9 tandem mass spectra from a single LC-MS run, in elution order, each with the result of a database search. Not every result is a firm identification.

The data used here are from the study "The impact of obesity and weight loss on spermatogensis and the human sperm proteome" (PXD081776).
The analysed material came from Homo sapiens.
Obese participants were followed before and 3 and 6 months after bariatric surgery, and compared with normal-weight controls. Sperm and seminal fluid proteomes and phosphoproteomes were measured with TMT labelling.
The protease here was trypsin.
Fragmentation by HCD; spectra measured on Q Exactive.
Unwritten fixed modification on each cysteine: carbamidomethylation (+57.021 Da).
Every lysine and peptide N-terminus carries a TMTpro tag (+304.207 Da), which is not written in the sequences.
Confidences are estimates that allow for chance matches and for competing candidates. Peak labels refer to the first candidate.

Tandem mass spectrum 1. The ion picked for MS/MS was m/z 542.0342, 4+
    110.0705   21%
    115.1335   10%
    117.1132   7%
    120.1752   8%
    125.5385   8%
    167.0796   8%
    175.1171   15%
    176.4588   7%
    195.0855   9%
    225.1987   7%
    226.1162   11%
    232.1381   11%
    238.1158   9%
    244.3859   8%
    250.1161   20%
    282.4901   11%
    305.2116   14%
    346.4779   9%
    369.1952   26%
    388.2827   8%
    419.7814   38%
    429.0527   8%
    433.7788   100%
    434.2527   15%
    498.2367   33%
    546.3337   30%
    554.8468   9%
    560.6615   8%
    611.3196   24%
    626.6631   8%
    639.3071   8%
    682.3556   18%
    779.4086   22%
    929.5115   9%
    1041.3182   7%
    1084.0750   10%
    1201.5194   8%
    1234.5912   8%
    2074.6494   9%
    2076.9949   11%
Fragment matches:
y1: 175.1171
y2: 232.1381
y3: 369.1952
y4: 498.2367
y5: 611.3196
y6: 682.3556
y7: 779.4086
b1: 434.2527
b2²⁺: 433.7788
b4²⁺: 546.3337
internal HG: 195.0855
internal PQ: 226.1162
imm(H): 110.0705
tag ion: 305.2116
Suggested sequence: EKPQQS(+79.97)PAIEHGR
How sure: high
Other possibilities: n/a

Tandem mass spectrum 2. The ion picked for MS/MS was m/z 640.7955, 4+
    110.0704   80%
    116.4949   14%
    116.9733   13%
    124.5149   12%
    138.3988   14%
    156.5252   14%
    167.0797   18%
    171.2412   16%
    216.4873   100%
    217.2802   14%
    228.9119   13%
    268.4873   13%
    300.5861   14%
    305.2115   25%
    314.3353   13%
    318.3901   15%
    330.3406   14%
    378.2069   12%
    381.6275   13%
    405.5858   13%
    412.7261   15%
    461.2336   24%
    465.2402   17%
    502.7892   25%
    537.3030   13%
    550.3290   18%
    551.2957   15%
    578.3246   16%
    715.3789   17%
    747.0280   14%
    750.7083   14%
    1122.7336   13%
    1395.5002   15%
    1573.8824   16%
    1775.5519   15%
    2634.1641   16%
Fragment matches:
y6²⁺: 502.7892
b1: 465.2402
b2: 578.3246
b3: 715.3789
y7-H3PO4²⁺: 537.3030
b5-H3PO4²⁺: 461.2336
a2: 550.3290
imm(H): 110.0704
Suggested sequence: CLHHS(+79.97)ICPS(+79.97)PGNKER
How sure: fairly high
Other possibilities: n/a

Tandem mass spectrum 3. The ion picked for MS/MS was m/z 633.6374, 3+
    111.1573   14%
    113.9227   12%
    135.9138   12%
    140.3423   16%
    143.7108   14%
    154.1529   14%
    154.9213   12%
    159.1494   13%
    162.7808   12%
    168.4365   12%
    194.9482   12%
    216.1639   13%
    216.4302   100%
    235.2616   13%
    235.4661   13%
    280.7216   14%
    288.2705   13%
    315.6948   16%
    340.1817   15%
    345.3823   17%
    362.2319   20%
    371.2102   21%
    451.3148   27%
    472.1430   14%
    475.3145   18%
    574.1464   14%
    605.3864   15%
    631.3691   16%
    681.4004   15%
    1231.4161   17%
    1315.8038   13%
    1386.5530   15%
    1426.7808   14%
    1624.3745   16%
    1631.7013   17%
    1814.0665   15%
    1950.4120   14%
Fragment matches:
y1: 451.3148
y3: 681.4004
b1: 362.2319
b2: 475.3145
b4-H3PO4: 631.3691
Suggested sequence: GLSS(+79.97)QCSNTEK
How sure: low
Other possibilities: GLS(+79.97)SQCSNTEK, very low; GLSSQCS(+79.97)NTEK, very low
These differ only in where the modification sits.

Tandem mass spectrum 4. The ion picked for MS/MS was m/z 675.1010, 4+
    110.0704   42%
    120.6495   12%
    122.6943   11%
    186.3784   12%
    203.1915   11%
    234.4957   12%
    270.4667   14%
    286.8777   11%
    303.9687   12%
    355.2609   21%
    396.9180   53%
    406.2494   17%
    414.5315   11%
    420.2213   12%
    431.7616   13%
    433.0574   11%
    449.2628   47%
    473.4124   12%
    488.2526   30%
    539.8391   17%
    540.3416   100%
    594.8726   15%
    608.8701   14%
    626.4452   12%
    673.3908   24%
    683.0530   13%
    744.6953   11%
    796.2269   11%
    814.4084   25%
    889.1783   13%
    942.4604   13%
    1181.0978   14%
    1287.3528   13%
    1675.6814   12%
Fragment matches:
y4: 488.2526
b4²⁺: 540.3416
b5²⁺: 608.8701
b5³⁺: 406.2494
b6²⁺: 673.3908
b6³⁺: 449.2628
y8-H3PO4: 814.4084
y9-H3PO4: 942.4604
imm(H): 110.0704
Suggested sequence: KVWGHELAQQGSS(+79.97)LAQNR
How sure: low
Other possibilities: KVWGHELAQQGS(+79.97)SLAQNR, low
These differ only in where the modification sits.

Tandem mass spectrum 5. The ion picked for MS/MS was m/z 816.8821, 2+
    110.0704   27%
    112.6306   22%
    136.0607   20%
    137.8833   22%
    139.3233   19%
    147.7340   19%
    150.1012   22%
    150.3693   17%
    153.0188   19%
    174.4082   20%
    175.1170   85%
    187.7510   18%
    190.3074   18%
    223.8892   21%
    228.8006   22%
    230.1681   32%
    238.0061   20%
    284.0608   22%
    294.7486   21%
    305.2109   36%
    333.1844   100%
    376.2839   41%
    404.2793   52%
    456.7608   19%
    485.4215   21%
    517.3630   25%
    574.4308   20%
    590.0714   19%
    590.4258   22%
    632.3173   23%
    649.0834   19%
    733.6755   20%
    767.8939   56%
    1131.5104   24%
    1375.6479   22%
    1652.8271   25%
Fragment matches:
y1: 175.1170
y3: 333.1844
b1: 404.2793
b2: 517.3630
y11-H3PO4: 1131.5104
a1: 376.2839
parent-H3PO4²⁺: 767.8939
Suggested sequence: VIGS(+79.97)GCNLDSAR
How sure: fairly high
Other possibilities: n/a

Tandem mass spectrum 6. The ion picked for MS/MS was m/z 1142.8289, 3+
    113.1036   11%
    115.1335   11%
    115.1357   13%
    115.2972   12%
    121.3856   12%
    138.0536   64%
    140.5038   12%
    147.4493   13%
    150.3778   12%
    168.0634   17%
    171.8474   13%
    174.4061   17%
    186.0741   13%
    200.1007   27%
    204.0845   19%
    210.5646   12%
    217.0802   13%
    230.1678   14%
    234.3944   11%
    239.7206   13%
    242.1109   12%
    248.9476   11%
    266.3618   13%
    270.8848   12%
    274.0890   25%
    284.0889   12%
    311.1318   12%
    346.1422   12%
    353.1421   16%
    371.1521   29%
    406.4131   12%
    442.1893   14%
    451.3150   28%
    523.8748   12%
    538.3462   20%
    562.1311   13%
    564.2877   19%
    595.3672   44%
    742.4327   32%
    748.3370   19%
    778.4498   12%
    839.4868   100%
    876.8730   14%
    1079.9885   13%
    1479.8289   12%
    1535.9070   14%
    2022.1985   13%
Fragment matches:
y1: 451.3150
y2: 538.3462
y3: 595.3672
y4: 742.4327
y5: 839.4868
b3: 564.2877
b5-H3PO4: 748.3370
internal PGS: 242.1109
internal EPGS: 371.1521
internal PGSEA: 442.1893
Suggested sequence: SGDS(+79.97)DQTDEDGEPGSEAQAQAQPFGSK
How sure: medium
Other possibilities: SGDSDQT(+79.97)DEDGEPGSEAQAQAQPFGSK, very low
These differ only in where the modification sits.

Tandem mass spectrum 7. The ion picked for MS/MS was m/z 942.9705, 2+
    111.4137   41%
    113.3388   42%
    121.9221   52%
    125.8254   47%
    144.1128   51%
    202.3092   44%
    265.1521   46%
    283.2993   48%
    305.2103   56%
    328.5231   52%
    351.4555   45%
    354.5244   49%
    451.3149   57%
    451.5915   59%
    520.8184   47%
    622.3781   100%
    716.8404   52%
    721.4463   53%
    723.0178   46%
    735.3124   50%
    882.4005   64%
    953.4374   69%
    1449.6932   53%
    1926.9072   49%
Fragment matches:
y1: 451.3149
y4: 622.3781
y5: 721.4463
b6-H3PO4: 882.4005
b7-H3PO4: 953.4374
Suggested sequence: GFSCGS(+79.97)AIVGGGK
How sure: low
Other possibilities: GFS(+79.97)CGSAIVGGGK, low
These differ only in where the modification sits.

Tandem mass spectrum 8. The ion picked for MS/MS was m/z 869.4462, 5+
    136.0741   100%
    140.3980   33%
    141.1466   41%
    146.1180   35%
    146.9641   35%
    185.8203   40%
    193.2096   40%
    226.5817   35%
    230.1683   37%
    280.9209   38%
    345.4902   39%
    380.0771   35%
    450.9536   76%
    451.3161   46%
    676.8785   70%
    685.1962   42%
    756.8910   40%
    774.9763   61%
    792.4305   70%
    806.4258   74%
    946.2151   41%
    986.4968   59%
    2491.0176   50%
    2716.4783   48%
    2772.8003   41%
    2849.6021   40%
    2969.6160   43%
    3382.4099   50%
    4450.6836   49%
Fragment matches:
y1: 451.3161
b5: 806.4258
b7²⁺: 676.8785
b8²⁺: 756.8910
y9-H3PO4²⁺: 774.9763
b12-H2O²⁺: 986.4968
imm(Y): 136.0741
Suggested sequence: IDGSENKCVYQSLYMGNEPTPTKSLS(+79.97)K
How sure: very low
Other possibilities: IDGSENKCVYQSLYMGNEPT(+79.97)PTKSLSK, very low; IDGSENKCVYQSLYMGNEPTPTKS(+79.97)LSK, very low; IDGSENKCVYQSLYMGNEPTPT(+79.97)KSLSK, very low
These differ only in where the modification sits.

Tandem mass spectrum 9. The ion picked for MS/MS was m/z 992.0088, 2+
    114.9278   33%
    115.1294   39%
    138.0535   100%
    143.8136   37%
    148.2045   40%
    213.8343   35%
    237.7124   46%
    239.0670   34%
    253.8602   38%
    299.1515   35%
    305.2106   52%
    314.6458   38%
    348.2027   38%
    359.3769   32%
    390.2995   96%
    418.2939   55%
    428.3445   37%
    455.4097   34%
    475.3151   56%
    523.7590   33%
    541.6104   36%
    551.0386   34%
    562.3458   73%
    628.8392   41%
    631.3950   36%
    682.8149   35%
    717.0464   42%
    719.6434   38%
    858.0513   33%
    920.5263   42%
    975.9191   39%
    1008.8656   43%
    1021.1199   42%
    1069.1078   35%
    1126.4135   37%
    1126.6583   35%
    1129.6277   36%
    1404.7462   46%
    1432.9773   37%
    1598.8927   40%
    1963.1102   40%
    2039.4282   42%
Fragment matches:
b1: 418.2939
b2: 475.3151
b3: 562.3458
a1: 390.2995
Suggested sequence: IGSPPS(+79.97)VVM(+15.99)LVGSSPR
How sure: low
Other possibilities: IGSPPSVVM(+15.99)LVGSS(+79.97)PR, very low
These differ only in where the modification sits.